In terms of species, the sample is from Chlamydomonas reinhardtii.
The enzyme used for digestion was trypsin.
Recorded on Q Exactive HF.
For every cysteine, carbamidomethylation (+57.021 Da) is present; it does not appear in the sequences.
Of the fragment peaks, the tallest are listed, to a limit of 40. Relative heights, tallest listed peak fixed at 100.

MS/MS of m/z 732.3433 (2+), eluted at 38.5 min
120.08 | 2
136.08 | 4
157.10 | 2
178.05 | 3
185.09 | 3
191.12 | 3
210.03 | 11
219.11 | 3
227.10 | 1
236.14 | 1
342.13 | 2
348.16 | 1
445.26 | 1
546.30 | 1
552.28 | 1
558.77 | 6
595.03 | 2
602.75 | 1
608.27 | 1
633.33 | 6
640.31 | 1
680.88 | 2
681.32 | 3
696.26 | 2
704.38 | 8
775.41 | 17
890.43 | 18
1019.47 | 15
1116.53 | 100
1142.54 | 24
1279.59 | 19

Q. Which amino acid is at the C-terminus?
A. R = arginine.

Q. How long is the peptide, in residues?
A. Peptide length = 15 residues.

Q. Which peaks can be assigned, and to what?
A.
- 1116.53: y12
- 1279.59: y13
- 890.43: y10
- 775.41: y9
- 1019.47: y11
- 704.38: y8
- 633.33: y7
- 558.77: y12++
- 136.08: imm Y
- 185.09: b2
- 157.10: a2
- 342.13: int(PED)
- 546.30: y6
- 348.16: b3
- 445.26: y5
- 227.10: int(PE)

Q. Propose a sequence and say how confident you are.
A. SPYPEDAASTAAAGR
Estimated probability: 0.99

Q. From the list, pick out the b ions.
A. b2 and b3.

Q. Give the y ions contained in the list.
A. y5, y6, y7, y8, y9, y10, y11, y12 and y13.

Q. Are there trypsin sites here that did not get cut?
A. It has none.